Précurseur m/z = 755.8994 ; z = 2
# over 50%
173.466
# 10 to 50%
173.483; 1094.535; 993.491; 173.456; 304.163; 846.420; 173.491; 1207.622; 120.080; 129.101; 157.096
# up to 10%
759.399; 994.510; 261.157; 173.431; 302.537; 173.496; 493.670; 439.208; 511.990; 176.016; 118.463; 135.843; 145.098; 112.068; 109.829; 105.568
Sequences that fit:
* [Carbamyl]-IFLTFSDVQLER (confidence 0.85)
Chemical formula: C69H107N17O21
Theoretical neutral mass: 1509.7827 Da
Precursor mass error: +1.0 ppm
Cleavages seen: 7 of 11
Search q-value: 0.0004
Fragment matches: y6 = 759.399 | y7 +S = 846.420 | y8 +F = 993.491 | b1 +[Carbamyl]-I = 157.096 | b2 +F = 304.163 | b9 = 1094.535 | b10 +L = 1207.622 | a1 = 129.101 | Imm-F = 120.080

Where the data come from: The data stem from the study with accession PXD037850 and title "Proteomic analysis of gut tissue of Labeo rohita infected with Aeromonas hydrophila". The sample under study is from Labeo rohita. Proteomic comparison of intestine tissue of Labeo rohita (rohu) infected with Aeromonas hydrophila versus PBS-injected controls, sampled 48 hours after challenge. Label-free discovery proteomics on four pooled samples per group, with targeted SRM validation. Sample details: material: intestine tissue; treatment: vehicle (PBS injection); time: 48 hours post infection. Digestion of the proteins employed trypsin. MS instrument: Orbitrap Fusion | fragmentation: HCD.